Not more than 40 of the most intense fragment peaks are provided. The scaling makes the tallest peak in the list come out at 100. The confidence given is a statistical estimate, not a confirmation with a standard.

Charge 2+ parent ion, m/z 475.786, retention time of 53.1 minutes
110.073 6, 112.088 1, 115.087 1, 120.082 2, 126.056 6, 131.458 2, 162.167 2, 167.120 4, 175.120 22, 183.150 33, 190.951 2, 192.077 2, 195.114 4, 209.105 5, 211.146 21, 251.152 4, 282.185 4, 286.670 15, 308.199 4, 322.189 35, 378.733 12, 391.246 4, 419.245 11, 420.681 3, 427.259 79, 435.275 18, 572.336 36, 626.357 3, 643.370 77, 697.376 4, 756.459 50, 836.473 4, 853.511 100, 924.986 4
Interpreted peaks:
ion	m/z
y1	175.120
y2	322.189
y3	435.275
y4	572.336
y4²⁺	286.670
y5	643.370
y6	756.459
y6²⁺	378.733
y7	853.511
y7²⁺	427.259
b2	195.114
b3	308.199
a2	167.120
internal PL-CO	183.150
internal AH	209.105
internal PL	211.146
internal HI	251.152
internal PLA	282.185
internal PLAH	419.245
immonium H	110.073
immonium R-NH3	112.088
immonium F	120.082
Possible peptides:
* PPLAHIFR	0.99
Monoisotopic mass: 949.5498 Da; Intensity explained: 93%; Cleavages seen: 7 of 7; Protein: Guanine deaminase (GDA, Q9Y2T3); Position in protein: 7-14; Organism: Homo sapiens; Precursor neutral mass: 949.557 Da; Residues the ladder does not order: none

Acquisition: Source species: Homo sapiens. Peptides were fragmented with HCD.